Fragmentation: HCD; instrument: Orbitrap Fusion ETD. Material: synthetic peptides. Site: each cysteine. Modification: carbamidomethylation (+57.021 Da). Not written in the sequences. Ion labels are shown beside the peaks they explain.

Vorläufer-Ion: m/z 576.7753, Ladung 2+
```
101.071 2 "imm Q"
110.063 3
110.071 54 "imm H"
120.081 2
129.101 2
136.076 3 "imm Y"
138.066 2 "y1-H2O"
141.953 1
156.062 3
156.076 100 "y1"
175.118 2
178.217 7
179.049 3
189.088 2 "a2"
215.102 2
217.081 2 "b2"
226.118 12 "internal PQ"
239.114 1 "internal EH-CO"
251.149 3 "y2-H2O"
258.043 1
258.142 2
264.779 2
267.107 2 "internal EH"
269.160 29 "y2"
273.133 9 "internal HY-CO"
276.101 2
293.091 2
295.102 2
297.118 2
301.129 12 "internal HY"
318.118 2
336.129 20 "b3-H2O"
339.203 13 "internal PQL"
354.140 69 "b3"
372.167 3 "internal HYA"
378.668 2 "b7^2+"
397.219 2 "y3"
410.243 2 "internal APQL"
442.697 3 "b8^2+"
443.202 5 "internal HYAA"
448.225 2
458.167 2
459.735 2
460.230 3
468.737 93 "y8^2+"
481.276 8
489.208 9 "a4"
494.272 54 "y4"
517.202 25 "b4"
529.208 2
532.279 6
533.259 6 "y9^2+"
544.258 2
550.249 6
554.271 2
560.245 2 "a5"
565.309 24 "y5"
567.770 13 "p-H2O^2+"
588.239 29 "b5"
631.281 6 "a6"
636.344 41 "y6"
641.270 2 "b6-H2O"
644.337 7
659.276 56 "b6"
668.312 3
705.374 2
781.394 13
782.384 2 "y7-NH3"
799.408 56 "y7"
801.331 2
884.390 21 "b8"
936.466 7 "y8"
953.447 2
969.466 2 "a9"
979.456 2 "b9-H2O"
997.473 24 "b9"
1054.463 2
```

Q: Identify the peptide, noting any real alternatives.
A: SEHYAAPQLH (0.99)

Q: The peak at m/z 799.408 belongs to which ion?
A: The ion y7 gives the peak at m/z 799.408; it corresponds to the last 7 residues (YAAPQLH), charge 1+.

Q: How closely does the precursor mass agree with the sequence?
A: Calculated m/z 576.7753 implies an error of +0.1 ppm.